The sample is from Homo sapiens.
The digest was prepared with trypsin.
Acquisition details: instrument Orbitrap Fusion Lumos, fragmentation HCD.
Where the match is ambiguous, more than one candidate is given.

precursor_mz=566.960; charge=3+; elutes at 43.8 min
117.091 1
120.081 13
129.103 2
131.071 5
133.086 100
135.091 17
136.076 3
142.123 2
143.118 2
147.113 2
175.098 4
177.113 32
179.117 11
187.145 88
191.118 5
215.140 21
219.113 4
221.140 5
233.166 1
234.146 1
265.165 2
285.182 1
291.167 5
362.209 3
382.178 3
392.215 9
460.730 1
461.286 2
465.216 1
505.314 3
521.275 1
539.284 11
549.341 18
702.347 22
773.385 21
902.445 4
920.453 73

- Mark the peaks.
  y1 = 147.113, y2 = 234.146, y3 = 291.167, y4 = 392.215, y5 = 539.284, y6 = 702.347, y7 = 773.385, y8 = 920.453, y8(2+) = 460.730, y1-H2O = 129.103, y5-H2O = 521.275, y8-H2O = 902.445, int. TIF = 362.209, int. FAY = 382.178, immonium F = 120.081, immonium Y = 136.076

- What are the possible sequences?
  QHNGKTIFAYFTGSK
Posterior probability: 99%

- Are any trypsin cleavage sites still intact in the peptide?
  1 missed: after K5.

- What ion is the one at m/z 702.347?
  m/z 702.347 is due to y6, that is, the last 6 residues (YFTGSK), charge 1+.

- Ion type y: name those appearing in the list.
  y1, y2, y3, y4, y5, y6, y7 and y8.